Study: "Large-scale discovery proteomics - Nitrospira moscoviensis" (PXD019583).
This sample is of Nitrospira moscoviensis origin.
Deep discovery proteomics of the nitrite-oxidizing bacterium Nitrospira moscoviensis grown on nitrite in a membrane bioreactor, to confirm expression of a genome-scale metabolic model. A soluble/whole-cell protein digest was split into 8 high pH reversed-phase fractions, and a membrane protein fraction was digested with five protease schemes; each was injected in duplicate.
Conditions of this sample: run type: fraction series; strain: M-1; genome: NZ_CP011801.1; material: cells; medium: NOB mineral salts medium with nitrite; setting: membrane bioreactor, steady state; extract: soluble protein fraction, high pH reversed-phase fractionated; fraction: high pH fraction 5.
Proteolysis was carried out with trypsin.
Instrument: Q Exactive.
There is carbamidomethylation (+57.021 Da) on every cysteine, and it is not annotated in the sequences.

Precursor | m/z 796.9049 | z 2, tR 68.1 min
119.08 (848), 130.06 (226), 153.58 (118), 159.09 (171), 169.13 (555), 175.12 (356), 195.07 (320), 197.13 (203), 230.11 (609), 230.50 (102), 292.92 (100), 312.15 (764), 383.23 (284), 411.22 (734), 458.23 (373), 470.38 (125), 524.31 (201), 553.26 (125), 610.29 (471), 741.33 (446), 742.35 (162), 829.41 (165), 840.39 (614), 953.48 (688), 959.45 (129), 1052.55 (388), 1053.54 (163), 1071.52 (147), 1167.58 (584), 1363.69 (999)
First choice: TQPVDVIVMGTYGGR
Probability: 99%
Monoisotopic mass: 1591.8028 Da
Precursor mass error: -4.8 ppm
Cleavages seen: 9 of 14
Source protein: Putative Universal stress protein (NITMOv2_3830, A0A0K2GH90)
Protein positions: 113-127
Protein's organism: Nitrospira moscoviensis
Observed mass: 1591.795 Da
Order not fixed by the main ion series: T1-Q2, P3-V4, T11-G14
Peak labels: 1363.69 = y13, 312.15 = int(PVD), 411.22 = int(PVDV), 953.48 = y9, 840.39 = y8, 230.11 = b2, 1167.58 = y11, 169.13 = int(PV-CO), 610.29 = y6, 741.33 = y7, 1052.55 = y10, 175.12 = y1, 197.13 = int(PV), 524.31 = int(PVDVI), 553.26 = y5